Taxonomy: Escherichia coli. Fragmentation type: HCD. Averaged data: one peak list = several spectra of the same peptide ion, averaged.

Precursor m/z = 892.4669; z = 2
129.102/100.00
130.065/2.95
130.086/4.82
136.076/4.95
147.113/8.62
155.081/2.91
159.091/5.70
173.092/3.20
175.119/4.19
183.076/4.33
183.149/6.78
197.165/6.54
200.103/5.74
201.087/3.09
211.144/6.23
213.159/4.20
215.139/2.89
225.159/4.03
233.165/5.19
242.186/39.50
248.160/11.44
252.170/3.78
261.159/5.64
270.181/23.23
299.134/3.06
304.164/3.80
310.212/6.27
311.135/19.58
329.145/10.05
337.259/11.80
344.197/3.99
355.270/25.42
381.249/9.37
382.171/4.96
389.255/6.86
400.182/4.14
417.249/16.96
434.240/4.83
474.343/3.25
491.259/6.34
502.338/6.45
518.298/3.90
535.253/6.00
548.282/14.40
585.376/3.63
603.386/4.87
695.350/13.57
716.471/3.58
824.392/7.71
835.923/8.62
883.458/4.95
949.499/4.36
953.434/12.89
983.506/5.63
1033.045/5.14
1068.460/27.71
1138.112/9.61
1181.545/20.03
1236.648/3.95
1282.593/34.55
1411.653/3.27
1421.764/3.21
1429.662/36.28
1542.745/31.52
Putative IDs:
#1 LKLFTIDEEFGGWTK (confidence 0.99)
PTMs: none
Explained intensity: 71%
Cleavages seen: 14 of 14
Protein: Sulfate-binding protein (sbp, P0AG78)
Location: 297-311
Organism: Escherichia coli
Peak labels: 129.102 y1-H2O, 130.086 y1-NH3, 147.113 y1, 159.091 immonium W, 215.139 int TI, 225.159 b2-NH3, 233.165 int LF-CO, 242.186 b2, 248.160 y2, 261.159 int LF, 337.259 b3-H2O, 355.270 b3, 389.255 int KLF, 434.240 y3, 474.343 a4, 491.259 y4, 502.338 b4, 548.282 y5, 585.376 b5-H2O, 603.386 b5, 695.350 y6, 716.471 b6, 824.392 y7, 835.923 y14^2+, 883.458 parent-H2O^2+, 953.434 y8, 1068.460 y9, 1181.545 y10, 1236.648 b10, 1282.593 y11, 1411.653 y12-H2O, 1429.662 y12, 1542.745 y13